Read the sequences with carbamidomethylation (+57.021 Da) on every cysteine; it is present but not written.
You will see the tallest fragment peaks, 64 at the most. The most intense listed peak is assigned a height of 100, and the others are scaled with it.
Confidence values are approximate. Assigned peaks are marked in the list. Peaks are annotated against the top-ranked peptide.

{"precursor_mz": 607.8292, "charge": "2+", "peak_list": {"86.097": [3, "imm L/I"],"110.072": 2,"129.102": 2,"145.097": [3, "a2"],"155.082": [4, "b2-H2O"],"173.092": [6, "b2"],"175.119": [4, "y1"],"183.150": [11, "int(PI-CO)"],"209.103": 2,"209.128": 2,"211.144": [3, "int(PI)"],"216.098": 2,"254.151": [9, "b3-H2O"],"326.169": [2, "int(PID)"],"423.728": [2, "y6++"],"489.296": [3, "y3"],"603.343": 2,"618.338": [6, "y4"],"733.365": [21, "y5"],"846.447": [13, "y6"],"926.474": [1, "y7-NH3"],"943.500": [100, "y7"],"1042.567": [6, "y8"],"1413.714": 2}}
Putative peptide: ATVPIDEWKR (prob. 99%)
PTMs: none
Formula: C55H87N15O16
Calculated mass: 1213.6455 Da
Precursor mass error: -1.4 ppm
Share of listed intensity explained: 94%
Bonds covered: 7 of 9
Protein: Elongation factor 1-gamma (BJF96_g5925, A0A2J8CL00)
Position in protein: 257-266
Stretches of unproven order: A1-T2, W8-K9

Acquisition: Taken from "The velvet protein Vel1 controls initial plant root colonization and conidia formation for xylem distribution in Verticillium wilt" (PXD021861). Sample source (organism): Verticillium dahliae JR2. The sample: strain: JR2; material: mycelium; medium: potato dextrose medium; time: 72 h growth; extract: GFP-Trap affinity pull-down. The peptides result from digestion with trypsin. MS used: Q Exactive HF. The software merged each recognised isotope cluster into one peak at charge 1.